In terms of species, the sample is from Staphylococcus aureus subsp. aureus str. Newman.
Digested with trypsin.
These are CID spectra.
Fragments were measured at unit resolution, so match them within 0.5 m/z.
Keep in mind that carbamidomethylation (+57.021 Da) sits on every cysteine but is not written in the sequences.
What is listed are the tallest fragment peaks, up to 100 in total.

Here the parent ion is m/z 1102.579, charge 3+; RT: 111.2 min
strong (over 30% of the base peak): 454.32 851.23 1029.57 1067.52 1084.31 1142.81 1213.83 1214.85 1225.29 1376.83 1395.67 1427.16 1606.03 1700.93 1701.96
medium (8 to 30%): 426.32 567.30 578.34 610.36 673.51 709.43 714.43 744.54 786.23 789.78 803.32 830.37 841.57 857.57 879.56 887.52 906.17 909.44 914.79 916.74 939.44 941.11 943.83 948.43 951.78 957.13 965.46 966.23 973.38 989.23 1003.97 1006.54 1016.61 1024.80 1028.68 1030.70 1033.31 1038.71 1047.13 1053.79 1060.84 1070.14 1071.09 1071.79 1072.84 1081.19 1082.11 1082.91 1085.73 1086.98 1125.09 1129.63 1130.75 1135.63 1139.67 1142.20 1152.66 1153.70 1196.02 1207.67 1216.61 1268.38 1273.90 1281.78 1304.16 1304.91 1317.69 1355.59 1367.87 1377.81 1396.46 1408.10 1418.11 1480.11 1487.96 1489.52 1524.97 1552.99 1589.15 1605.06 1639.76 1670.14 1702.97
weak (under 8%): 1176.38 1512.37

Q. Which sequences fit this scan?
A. K[+8.0142]GFIPVNDK[+8.0142]FETNVPNIYAIGDIATSHYR[+10.0083] (0.99)

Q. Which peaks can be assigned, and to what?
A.
- 1427.16: y25^2+
- 1029.57: y9
- 1700.93: y15
- 1376.83: y12
- 1213.83: y11
- 1225.29: b22^2+
- 1606.03: b14
- 851.23: y15^2+
- 1142.81: y10
- 1214.85: y11 isotope
- 454.32: b4
- 1701.96: y15 isotope
- 857.57: y7
- 1047.13: b18^2+
- 673.51: y5
- 1030.70: y9 isotope
- 744.54: y6
- 1377.81: y12 isotope
- 909.44: b16^2+
- 1367.87: b25^2+
- 1281.78: b23^2+
- 1317.69: b24^2+
- 1480.11: b27^2+
- 879.56: b8